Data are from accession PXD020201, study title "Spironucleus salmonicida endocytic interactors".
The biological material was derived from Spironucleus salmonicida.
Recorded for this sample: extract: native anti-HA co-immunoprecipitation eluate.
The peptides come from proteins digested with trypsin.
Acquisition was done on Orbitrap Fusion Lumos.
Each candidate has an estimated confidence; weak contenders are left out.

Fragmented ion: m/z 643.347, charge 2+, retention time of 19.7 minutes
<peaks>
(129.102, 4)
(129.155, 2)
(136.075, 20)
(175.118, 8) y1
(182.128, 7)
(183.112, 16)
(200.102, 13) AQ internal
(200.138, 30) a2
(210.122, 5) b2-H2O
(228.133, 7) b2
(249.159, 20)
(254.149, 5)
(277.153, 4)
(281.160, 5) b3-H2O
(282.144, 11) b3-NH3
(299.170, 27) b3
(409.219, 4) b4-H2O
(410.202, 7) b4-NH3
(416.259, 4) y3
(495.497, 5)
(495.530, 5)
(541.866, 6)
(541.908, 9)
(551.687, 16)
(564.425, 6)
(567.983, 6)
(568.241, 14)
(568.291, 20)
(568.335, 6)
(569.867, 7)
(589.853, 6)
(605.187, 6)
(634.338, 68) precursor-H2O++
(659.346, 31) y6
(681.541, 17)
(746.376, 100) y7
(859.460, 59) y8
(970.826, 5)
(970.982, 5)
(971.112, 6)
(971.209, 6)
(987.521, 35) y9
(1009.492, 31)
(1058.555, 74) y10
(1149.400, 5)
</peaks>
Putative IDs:
1) QVAQLSGGELQR, 99%
PTMs: none | Explained intensity: 65% | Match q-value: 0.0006 | Source protein: RNase L inhibitor (SS50377_10758, V6LXL1) | Protein positions: 224-235 | Protein's organism: Spironucleus salmonicida | Neutral mass: 1284.679 Da